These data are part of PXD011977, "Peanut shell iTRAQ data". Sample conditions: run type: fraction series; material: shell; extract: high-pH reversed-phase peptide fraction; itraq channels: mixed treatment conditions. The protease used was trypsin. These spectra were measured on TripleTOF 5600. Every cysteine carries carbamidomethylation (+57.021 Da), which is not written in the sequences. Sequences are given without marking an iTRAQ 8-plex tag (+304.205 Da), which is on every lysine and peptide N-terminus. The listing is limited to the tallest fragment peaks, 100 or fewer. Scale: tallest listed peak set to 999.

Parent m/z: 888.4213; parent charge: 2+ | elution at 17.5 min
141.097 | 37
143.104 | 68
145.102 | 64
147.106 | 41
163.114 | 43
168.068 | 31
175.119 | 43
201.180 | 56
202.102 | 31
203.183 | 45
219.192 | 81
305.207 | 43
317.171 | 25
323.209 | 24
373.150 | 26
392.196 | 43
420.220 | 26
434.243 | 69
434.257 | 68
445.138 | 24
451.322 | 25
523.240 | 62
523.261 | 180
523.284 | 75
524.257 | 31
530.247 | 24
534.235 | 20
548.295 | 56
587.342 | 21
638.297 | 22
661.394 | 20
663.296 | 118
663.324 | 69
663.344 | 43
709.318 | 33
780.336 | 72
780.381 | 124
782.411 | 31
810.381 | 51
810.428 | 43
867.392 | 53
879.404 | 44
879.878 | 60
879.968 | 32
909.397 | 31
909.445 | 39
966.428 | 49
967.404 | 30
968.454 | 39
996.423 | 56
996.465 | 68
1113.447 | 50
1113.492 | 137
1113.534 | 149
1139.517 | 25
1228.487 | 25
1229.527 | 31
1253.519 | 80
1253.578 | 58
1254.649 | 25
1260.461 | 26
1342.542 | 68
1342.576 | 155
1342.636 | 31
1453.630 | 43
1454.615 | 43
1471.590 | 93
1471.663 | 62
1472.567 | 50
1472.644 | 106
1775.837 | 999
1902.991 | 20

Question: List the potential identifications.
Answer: ENDFGEAADNFSR 0.99

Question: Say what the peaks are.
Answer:
mz,ion
175.119,y1
392.196,y3-NH3
434.257,b1
523.261,y4
548.295,b2
638.297,y5
663.324,b3
709.318,y6
810.381,b4
879.404,precursor-H2O^2
909.397,y8
966.428,y9
996.465,b6
1113.492,y10
1253.578,b9
1342.576,y12

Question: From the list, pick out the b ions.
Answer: b1, b2, b3, b4, b6 and b9.